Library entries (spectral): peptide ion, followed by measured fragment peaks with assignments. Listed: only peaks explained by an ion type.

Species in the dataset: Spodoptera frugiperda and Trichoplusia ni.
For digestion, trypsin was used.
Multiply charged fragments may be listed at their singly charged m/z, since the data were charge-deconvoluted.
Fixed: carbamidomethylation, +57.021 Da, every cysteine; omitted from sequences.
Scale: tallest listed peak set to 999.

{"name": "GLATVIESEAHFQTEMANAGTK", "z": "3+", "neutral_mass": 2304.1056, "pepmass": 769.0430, "peakList": [[129.103, 42, "y(1)-H2O+"], [143.118, 276, "a(2)+"], [147.113, 78, "y(1)+"], [171.113, 278, "b(2)+"], [173.092, 64, "int(AT)"], [173.129, 79, "int(TV-CO)"], [201.123, 53, "int(TV)"], [242.150, 109, "b(3)+"], [248.161, 43, "y(2)+"], [305.183, 109, "y(3)+"], [325.187, 231, "b(4)-H2O+"], [343.198, 107, "b(4)+"], [376.220, 94, "y(4)+"], [424.256, 172, "b(5)-H2O+"], [490.264, 97, "y(5)+"], [561.300, 90, "y(6)+"], [692.341, 110, "y(7)+"], [821.386, 109, "y(8)+"], [866.881, 130, "y(16)-H2O++"], [922.428, 320, "y(9)+"], [923.924, 69, "y(17)-NH3++"], [1032.483, 228, "y(19)++"], [1050.492, 244, "y(10)+"], [1197.560, 414, "y(11)+"], [1334.618, 524, "y(12)+"], [1405.660, 153, "y(13)+"], [1534.696, 55, "y(14)+"], [1621.729, 270, "y(15)+"], [1750.775, 450, "y(16)+"], [1863.857, 999, "y(17)+"], [1944.912, 53, "y(18)-H2O+"], [1962.922, 340, "y(18)+"], [2045.966, 54, "y(19)-H2O+"], [2116.983, 50, "y(20)-H2O+"], [2135.019, 165, "y(20)+"]]}
Match confidence: 0.99